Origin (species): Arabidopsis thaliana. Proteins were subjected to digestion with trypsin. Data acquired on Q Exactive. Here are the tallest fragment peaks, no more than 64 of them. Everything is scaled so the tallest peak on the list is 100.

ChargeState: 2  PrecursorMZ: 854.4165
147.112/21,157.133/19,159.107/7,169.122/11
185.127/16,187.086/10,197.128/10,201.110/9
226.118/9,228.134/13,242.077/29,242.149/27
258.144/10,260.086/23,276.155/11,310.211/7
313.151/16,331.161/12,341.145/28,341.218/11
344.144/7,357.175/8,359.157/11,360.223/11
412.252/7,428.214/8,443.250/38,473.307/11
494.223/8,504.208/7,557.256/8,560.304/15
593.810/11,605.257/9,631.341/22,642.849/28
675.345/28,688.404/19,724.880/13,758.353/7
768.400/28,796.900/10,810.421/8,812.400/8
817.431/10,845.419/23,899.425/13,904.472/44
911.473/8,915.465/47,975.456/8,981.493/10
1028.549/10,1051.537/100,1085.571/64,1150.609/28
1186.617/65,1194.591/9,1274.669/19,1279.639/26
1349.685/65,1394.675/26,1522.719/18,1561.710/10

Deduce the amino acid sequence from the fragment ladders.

The neutral mass calculated from the precursor m/z 854.4165 and charge 2+ is 1706.818 Da.

y series, C-terminal residue first, counted from water plus a proton (19.018):
y1 147.112: +128.094 = K
y2 276.155: +129.043 = E
y? 560.304: +284.149 = tentatively Q + R, order unknown
y? 631.341: +71.037 = A
y? 768.400: +137.059 = H
y? 915.465: +147.065 = F
y? 1028.549: +113.084 = L/I
y? 1085.571: +57.022 = G
y? 1186.617: +101.046 = T
y? 1349.685: +163.068 = Y
Spacing between the final y ion and MH+: 358.14 = a gap that this step does not resolve

b ladder, read from the N-terminal end, beginning with a proton (1.007):
b? 260.086: +259.079 = a gap that this step does not resolve
b? 359.157: +99.071 = V
b? 1561.710: +1202.553 = a gap that this step does not resolve
Between the last b ion and the whole peptide (MH+ - H2O): 128.11 = K

Putting the steps together: [gap 259.079]VYTGLFHA[gap 284.149]EK. This is not a full sequence. Leu and Ile weigh the same, so both are written L.

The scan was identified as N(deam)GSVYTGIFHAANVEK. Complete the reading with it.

259.079 Da is N(deam)GS, whose residues add up to 259.080.
284.149 Da is ANV, whose residues add up to 284.148.
Its calculated mass is 1706.826 Da, and the precursor gives 1706.818.

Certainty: confident, 99%
Peak identities:
* 1349.685 = y12+
* 1186.617 = y11+
* 1085.571 = y10+
* 915.465 = y8+
* 242.077 = b3-H2O+
* 675.345 = y12++
* 768.400 = y7+
* 341.145 = b4-H2O+
* 845.419 = prec-H2O++
* 260.086 = b3+
* 631.341 = y6+
* 147.112 = y1+
* 560.304 = y5+
* 724.880 = y13++
* 331.161 = a4+
* 276.155 = y2+
* 593.810 = y11++
* 359.157 = b4+
* 1028.549 = y9+
* 796.900 = y15++
* 258.144 = y2-H2O+
* 1561.710 = b15+
* 605.257 = b6-H2O+
* 504.208 = b5-H2O+